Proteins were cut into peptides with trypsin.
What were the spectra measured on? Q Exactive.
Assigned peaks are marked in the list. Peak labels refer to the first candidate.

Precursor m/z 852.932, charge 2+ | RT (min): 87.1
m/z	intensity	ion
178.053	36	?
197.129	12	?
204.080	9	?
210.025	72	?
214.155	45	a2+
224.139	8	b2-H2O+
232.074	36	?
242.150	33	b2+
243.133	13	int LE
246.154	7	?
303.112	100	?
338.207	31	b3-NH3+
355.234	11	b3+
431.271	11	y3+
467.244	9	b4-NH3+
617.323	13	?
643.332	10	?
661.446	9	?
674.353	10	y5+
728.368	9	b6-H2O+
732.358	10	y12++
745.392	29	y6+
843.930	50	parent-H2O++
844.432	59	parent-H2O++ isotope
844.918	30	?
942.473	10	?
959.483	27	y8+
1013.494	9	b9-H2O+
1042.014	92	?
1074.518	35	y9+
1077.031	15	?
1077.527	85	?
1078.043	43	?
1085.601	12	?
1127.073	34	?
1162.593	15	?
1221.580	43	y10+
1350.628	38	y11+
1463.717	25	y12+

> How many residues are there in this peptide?
The peptide has 14 residues.

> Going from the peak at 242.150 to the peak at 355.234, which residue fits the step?
Delta = 113.084; match: leucine or isoleucine (L/I) (residue mass 113.084).

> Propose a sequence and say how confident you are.
QLLEFDDVANEQRK (0.99)

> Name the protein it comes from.
Protein translocase subunit SecA (secA, Q9LCT3), residues 644 to 657.

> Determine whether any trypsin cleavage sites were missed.
1: after R13.

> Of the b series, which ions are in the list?
b2 and b3.

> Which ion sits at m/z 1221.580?
The signal at m/z 1221.580 corresponds to y10+, namely the last 10 residues (FDDVANEQRK), charge 1+.